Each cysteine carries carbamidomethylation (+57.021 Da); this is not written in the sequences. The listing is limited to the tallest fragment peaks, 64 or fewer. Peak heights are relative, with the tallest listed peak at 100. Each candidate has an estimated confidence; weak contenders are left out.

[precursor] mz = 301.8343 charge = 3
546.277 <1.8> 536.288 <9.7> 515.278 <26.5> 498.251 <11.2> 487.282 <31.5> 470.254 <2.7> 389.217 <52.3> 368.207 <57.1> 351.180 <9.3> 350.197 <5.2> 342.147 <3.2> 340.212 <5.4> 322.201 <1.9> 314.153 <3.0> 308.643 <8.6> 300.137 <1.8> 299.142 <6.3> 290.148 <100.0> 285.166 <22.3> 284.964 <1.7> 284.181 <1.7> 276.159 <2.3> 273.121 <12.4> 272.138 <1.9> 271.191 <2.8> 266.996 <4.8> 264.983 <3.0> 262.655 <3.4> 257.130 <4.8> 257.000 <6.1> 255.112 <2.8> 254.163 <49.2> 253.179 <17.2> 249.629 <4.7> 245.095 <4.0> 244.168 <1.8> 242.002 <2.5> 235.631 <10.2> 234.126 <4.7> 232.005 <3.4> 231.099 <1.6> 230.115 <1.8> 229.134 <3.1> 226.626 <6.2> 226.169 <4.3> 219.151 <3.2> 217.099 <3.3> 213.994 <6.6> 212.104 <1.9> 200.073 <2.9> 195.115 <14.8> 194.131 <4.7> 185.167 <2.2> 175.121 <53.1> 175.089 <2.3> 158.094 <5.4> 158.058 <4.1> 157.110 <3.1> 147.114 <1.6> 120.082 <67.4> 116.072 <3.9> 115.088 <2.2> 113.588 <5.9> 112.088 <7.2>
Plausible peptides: {"RPNFVDR": "98%"}
Mods: none | Precursor mass error: +9.7 ppm | Bond coverage: 5 of 6 | Protein: Nonsense-mediated mRNA decay factor SMG8 (SMG8, Q8ND04) | Protein positions: 733-739 | Taxon: Homo sapiens
Explained peaks:
112.088 immonium R-NH3
120.082 immonium F
157.110 y1-H2O
158.094 y1-NH3
175.121 y1
195.115 y3^2+
212.104 int PN
226.169 a2
249.629 b4-NH3^2+
254.163 b2
272.138 y2-H2O
273.121 y2-NH3
290.148 y2
340.212 a3
350.197 b3-H2O
351.180 b3-NH3
368.207 b3
389.217 y3
487.282 a4
498.251 b4-NH3
515.278 b4
536.288 y4

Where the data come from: The sample was obtained from Homo sapiens. The digestion used trypsin. Dissociation method: HCD.